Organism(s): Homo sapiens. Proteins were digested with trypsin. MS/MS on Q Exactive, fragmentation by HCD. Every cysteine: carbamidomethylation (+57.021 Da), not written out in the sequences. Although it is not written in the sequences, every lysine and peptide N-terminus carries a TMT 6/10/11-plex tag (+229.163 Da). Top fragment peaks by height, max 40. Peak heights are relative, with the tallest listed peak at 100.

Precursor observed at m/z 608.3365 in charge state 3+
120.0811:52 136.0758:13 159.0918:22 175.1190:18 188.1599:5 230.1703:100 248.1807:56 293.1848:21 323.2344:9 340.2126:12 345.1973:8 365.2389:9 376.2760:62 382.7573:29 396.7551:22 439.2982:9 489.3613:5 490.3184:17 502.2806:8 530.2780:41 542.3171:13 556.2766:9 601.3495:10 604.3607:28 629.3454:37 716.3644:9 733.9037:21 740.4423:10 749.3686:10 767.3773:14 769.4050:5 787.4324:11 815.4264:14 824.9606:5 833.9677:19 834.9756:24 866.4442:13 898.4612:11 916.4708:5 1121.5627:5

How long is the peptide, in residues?
A total of 12 residues.

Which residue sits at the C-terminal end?
K, lysine.

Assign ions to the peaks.
376.2760 [y1 +K]; 490.3184 [y2 +N]; 604.3607 [y3 +N]; 530.2780 [b3 +NGE]; 629.3454 [b4 +V]; 815.4264 [b5 +W]; 916.4708 [b6 +T]; 898.4612 [b6-18]; 502.2806 [a3]; 601.3495 [a4]; 787.4324 [a5]; 120.0811 [immonium F]; 159.0918 [immonium W]; 230.1703 [whole tag]

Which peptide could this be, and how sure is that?
NGEVWTFGVNNK
Confidence: 90%